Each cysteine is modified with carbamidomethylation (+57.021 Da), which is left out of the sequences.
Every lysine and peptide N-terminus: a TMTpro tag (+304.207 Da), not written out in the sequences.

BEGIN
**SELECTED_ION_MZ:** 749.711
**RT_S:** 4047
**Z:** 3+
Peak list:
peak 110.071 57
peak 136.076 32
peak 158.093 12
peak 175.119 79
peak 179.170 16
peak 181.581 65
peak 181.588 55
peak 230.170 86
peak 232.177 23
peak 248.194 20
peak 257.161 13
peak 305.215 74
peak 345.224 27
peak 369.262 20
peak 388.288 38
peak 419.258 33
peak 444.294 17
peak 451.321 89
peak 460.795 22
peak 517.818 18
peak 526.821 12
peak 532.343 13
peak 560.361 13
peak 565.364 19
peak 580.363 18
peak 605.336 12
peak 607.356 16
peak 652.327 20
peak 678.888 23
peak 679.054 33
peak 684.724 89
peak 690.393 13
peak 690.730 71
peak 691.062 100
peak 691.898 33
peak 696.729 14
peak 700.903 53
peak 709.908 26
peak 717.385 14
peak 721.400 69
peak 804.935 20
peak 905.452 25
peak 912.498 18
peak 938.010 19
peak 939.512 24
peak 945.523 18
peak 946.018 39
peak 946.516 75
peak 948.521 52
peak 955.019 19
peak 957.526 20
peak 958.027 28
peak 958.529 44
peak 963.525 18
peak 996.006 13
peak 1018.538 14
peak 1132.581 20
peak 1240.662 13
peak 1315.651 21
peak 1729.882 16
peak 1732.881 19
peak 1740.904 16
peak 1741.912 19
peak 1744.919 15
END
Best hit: KNS(+79.97)NLS(+79.97)NNYVAVR - very strong, 99%
Mods: phosphorylation on S3 and phosphorylation on S6
Formula: C78[13C]14H155N23[15N]4O33P2
Explained intensity: 20%
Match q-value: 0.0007
Source protein: Protein serine/threonine kinase-1 (PF3D7_1445400, Q8IL19)
Position in protein: 434-446
Species: Plasmodium falciparum
Observed mass: 2246.111 Da
Fragment assignments: 175.119 = y1 | 305.215 = tag ion | 721.400 = y6 | 136.076 = immonium Y | 345.224 = y3 | 460.795 = b3-H3PO4²⁺ | 369.262 = b1²⁺ | 517.818 = b4-H3PO4²⁺ | 444.294 = y4 | 607.356 = y5 | 257.161 = y2-NH3 | 158.093 = y1-NH3

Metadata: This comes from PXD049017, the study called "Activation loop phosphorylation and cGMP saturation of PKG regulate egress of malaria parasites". The sample was sourced from Plasmodium falciparum 3D7. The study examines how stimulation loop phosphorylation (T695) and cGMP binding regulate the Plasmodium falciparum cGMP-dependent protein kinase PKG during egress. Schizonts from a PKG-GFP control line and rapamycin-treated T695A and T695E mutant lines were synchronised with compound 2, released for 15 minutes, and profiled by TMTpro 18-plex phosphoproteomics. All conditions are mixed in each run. Conditions of this sample: strain: 3D7; material: schizonts; treatment: compound 2 for 2 h then washout for 15 min; extract: phosphopeptides (SMOAC TiO2 and Fe-NTA), high pH reversed-phase fraction; tmt mix: PKG-GFP control, pkg T695A and pkg T695E lines (rapamycin treated), 3 biological x 2 technical replicates; fraction: 4. Digestion of the proteins employed trypsin. MS instrument: Orbitrap Eclipse | fragmentation: HCD.